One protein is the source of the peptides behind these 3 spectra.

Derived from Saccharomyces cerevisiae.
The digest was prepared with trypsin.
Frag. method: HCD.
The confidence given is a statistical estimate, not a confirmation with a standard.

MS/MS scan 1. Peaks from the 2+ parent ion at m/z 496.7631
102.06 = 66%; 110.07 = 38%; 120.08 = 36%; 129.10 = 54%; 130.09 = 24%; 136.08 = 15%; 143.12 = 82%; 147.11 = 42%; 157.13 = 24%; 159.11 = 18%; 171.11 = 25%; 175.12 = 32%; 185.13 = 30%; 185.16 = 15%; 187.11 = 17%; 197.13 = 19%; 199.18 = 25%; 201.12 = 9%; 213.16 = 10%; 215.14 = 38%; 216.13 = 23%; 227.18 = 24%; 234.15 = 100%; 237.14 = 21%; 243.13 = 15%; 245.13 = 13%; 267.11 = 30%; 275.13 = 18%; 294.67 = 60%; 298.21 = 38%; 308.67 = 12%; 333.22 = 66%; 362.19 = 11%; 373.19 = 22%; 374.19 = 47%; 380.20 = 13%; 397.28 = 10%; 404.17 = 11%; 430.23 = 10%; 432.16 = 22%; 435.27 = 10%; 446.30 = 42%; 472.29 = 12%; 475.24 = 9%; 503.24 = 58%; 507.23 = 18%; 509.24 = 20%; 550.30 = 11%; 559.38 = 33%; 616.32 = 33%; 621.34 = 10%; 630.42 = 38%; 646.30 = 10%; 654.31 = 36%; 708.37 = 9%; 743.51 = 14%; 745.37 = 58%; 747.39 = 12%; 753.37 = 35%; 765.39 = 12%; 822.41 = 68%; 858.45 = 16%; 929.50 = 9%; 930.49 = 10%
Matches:
- GLGGSADFLR (prob. 99%)
Annotation: 143.12 (a2+) | 822.41 (y8+) | 374.19 (y7-H2O++) | 120.08 (imm F) | 175.12 (y1+) | 171.11 (b2+) | 765.39 (y7+) | 550.30 (y4+) | 621.34 (y5+) | 435.27 (y3+) | 708.37 (y6+)

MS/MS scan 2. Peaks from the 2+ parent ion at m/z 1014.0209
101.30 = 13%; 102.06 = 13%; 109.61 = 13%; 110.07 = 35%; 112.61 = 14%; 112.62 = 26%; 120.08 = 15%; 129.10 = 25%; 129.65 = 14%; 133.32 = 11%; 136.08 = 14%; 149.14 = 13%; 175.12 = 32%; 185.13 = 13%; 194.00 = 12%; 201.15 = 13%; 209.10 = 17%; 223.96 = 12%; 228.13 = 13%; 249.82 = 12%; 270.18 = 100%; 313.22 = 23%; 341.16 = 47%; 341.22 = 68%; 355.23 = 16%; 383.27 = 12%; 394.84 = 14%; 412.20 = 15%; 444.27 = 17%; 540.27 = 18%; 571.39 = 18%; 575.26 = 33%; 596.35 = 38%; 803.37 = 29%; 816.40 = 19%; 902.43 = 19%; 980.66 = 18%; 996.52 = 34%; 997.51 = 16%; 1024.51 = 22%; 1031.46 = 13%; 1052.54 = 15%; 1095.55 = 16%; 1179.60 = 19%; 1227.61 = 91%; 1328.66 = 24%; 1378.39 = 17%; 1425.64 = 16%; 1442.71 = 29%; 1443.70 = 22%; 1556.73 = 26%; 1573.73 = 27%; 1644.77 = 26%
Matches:
- LGVIAMNTPVEVDIYAHAN (prob. 99%)
Annotation: 270.18 (b3+) | 1227.61 (y11+) | 341.22 (internal-GVIA) | 341.16 (y3+) | 110.07 (imm H) | 575.26 (y5+) | 803.37 (y7+) | 1442.71 (y13+) | 1573.73 (y14+) | 1644.77 (y15+) | 1556.73 (y14-NH3+) | 1328.66 (y12+) | 540.27 (internal-PVEVD) | 209.10 (internal-AH) | 412.20 (y4+) | 136.08 (imm Y) | 102.06 (imm E) | 185.13 (internal-IA) | 383.27 (b4+)

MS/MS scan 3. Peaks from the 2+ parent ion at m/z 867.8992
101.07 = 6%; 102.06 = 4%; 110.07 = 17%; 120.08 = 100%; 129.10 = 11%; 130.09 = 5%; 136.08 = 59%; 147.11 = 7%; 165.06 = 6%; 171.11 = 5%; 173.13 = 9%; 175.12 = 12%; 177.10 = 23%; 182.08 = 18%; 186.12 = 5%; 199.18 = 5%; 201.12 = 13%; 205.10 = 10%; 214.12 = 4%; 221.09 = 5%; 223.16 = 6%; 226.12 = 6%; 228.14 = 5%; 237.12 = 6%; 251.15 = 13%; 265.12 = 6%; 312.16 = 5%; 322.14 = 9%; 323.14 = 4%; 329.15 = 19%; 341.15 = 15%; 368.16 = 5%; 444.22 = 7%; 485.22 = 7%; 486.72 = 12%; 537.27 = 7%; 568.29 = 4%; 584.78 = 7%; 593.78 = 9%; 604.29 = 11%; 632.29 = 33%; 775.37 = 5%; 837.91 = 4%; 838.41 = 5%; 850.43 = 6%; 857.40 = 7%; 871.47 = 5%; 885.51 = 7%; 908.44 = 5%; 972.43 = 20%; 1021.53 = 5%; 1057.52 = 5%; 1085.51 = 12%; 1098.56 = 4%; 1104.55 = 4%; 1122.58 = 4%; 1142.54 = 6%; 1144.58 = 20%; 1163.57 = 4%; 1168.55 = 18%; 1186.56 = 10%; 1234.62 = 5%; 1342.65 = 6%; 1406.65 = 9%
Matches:
- HLSM[+15.9949]FPQDLTYGFY (prob. 99%)
Annotation: 120.08 (imm F) | 136.08 (imm Y) | 632.29 (b5+) | 177.10 (internal-GF-CO) | 972.43 (b8+) | 329.15 (y2+) | 182.08 (y1+) | 1168.55 (b10-H2O+) | 110.07 (imm H) | 341.15 (internal-PQD) | 201.12 (internal-LS) | 251.15 (b2+) | 486.72 (b8++) | 1085.51 (b9+) | 604.29 (a5+) | 205.10 (internal-GF) | 1186.56 (b10+) | 322.14 (internal-TYG) | 593.78 (b10++) | 173.13 (internal-LS-CO) | 1406.65 (b12+) | 857.40 (b7+) | 485.22 (b4+) | 584.78 (b10-H2O++) | 237.12 (internal-TY-CO) | 265.12 (internal-TY) | 101.07 (imm Q) | 223.16 (a2+) | 1342.65 (b12-CH4SO+) | 226.12 (internal-PQ) | 221.09 (internal-YG) | 1057.52 (a9+) | 368.16 (y3-H2O+) | 568.29 (b5-CH4SO+)

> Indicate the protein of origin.
Acetyl-CoA hydrolase (ACH1, P32316).

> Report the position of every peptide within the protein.
HLSMFPQDLTYGFY (117-130), LGVIAMNTPVEVDIYAHAN (363-381), GLGGSADFLR (393-402).

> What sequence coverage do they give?
43 of its 526 residues (8%).